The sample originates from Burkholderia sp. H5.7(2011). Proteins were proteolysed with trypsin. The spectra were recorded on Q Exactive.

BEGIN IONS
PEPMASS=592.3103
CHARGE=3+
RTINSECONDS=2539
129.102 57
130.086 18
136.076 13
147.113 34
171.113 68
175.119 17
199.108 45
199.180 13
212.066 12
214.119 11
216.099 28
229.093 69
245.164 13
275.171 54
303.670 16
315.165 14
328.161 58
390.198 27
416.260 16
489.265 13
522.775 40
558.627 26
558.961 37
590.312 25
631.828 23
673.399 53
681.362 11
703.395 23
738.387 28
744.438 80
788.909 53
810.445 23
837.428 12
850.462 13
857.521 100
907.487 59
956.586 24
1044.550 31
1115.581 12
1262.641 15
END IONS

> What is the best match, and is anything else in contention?
* TPTNVFAHGFLTVDGAK: 0.99

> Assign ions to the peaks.
y1-H2O: 129.102
y1-NH3: 130.086
y1: 147.113
a2: 171.113
b2: 199.108
internal-NV: 214.119
internal-TN: 216.099
y3: 275.171
internal-TNV: 315.165
y4: 390.198
y5: 489.265
y10++: 522.775
y16+++: 558.627
y16+++ M+1: 558.961
y6: 590.312
y12++: 631.828
y13++: 681.362
y7: 703.395
y14++: 738.387
y15++: 788.909
y16++: 837.428
y8: 850.462
y9: 907.487
y10: 1044.550
y11: 1115.581
y12: 1262.641
Probable second peptide in the scan: NNVLAGLSAGLR (2+), giving y1 175.119, b2 229.093, b3 328.161, y4 416.260, y7 673.399, y8 744.438, y9 857.521, y10 956.586